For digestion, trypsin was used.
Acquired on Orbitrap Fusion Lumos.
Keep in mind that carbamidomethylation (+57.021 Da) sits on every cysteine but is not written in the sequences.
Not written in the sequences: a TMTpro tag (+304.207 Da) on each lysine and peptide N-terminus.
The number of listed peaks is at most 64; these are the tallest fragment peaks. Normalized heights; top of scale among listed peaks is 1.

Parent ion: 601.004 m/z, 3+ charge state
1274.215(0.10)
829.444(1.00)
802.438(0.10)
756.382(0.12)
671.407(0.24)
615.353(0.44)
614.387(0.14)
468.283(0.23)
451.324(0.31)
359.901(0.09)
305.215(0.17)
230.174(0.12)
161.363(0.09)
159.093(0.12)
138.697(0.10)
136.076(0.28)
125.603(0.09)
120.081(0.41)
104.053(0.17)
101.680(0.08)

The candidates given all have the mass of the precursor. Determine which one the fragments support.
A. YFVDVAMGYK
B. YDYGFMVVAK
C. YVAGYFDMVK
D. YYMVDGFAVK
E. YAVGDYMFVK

YFVDVAMGYK, labeled A. Matched b and y ion counts: 7 for A, 2 for B, 2 for C, 2 for D and 2 for E.

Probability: 99%
Explained peaks: b_4 (829.444) | b_2 (615.353) | F immonium (120.081) | y_1 (451.324) | Y immonium (136.076) | y_3 (671.407) | b_1 (468.283) | M immonium (104.053) | tag ion (305.215) | y_2 (614.387) | y_4 (802.438)